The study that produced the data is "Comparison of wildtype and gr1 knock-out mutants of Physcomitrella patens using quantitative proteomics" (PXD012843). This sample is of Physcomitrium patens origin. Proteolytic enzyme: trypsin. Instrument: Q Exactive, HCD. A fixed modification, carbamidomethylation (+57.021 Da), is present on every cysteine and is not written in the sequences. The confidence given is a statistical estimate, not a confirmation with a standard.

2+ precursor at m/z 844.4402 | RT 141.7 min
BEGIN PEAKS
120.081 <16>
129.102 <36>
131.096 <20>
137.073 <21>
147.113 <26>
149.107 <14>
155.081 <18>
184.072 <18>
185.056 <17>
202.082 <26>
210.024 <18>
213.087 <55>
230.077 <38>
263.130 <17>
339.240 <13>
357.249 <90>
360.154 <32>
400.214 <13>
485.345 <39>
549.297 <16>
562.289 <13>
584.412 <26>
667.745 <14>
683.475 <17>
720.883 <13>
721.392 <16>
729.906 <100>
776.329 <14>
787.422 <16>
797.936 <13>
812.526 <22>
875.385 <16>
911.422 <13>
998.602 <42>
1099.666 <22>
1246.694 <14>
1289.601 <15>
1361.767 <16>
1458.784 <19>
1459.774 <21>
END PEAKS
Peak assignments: 729.906 is y12^2 | 357.249 is y3 | 213.087 is int DP | 998.602 is y8 | 485.345 is y4 | 230.077 is b2 | 129.102 is y1-H2O | 360.154 is int PDF | 584.412 is y5 | 202.082 is a2 | 147.113 is y1 | 1099.666 is y9 | 812.526 is y7 | 1458.784 is y12 | 683.475 is y6 | 787.422 is y13^2 | 721.392 is y12-NH3^2 | 120.081 is F immonium | 776.329 is int PDFTWE | 339.240 is y3-H2O
Hits: {"NDPDFTWEVVKPLK": 0.99}
Mods: none; Chemical formula: C79H118N18O23; Matched intensity: 67%; Bonds covered: 10 of 13; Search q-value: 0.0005